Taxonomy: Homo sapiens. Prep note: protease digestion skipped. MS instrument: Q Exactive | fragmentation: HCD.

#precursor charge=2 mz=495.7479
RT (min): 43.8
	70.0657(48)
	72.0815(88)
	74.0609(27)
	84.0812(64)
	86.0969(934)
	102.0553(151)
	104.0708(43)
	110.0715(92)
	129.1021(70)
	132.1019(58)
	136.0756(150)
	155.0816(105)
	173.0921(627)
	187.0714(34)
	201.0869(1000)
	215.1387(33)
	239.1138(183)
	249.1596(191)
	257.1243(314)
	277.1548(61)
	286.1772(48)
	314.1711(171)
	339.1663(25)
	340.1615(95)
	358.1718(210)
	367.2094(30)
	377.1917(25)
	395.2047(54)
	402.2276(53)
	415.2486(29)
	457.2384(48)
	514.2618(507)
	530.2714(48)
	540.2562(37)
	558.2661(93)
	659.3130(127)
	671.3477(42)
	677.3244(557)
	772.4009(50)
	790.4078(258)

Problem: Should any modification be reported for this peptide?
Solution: No.

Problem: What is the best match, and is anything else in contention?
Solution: AEIYGVTHT
How sure: near certain, 99%

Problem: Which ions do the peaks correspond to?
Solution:
257.1243	y2
358.1718	y3
457.2384	y4
514.2618	y5
677.3244	y6
339.1663	y6²⁺
790.4078	y7
201.0869	b2
314.1711	b3
102.0553	y1-H2O
239.1138	y2-H2O
340.1615	y3-H2O
659.3130	y6-H2O
772.4009	y7-H2O
173.0921	a2
286.1772	a3
249.1596	int. IY-CO
277.1548	int. IY
395.2047	int. GVTH
72.0815	imm V
74.0609	imm T
86.0969	imm L/I
110.0715	imm H
136.0756	imm Y